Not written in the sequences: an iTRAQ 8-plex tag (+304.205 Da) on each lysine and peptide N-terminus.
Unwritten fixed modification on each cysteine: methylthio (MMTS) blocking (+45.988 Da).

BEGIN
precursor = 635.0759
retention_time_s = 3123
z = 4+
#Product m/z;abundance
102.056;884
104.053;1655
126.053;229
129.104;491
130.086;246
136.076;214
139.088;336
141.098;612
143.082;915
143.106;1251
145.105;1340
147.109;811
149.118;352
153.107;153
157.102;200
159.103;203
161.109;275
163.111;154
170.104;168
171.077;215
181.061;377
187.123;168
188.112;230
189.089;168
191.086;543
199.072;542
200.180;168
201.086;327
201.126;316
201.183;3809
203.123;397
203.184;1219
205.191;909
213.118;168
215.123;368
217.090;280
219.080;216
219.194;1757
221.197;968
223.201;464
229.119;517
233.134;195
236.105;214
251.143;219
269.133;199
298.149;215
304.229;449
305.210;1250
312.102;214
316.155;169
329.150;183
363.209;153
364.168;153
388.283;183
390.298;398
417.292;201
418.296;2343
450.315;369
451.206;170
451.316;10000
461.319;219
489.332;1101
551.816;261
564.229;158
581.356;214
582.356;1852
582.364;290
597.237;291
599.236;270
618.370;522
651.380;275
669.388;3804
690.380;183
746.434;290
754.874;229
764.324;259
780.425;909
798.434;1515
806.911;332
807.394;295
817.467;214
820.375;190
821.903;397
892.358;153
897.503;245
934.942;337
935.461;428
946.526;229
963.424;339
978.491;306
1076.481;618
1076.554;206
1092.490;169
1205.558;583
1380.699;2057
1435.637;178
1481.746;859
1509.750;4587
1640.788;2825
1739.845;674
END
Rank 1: LAEQAERYDEMVESMK
ID confidence: 99%
Modifications: only the fixed ones; Calculated monoisotopic mass: 2536.2763 Da; Share of listed intensity explained: 58%; Bonds covered: 14 of 15; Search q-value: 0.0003; Source protein: 14-3-3 protein epsilon (YWHAE, P62258); Order not shown by the fragments: Y8-D9
Peak identities: y1 = 451.316 | y2 = 582.356 | y3 = 669.388 | y4 = 798.434 | y5 = 897.503 | b1 = 418.296 | b2 = 489.332 | b3 = 618.370 | b4 = 746.434 | b5 = 817.467 | b6 = 946.526 | b7^2 = 551.816 | b9 = 1380.699 | b10 = 1509.750 | b11 = 1640.788 | b12 = 1739.845 | b13^2 = 934.942 | y3-H2O = 651.380 | y4-H2O = 780.425 | a1 = 390.298 | a10 = 1481.746 | internal SM-CO = 191.086 | internal AE = 201.086 | internal SM = 219.080 | internal VE = 229.119 | imm E = 102.056 | imm M = 104.053 | imm Y = 136.076 | intact tag = 305.210

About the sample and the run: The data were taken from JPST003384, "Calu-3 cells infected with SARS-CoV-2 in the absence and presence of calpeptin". Sample source (organism): Homo sapiens. Experimental condition: strain: Calu-3; material: cells. Proteolysis: trypsin. Instrument: TripleTOF 5600.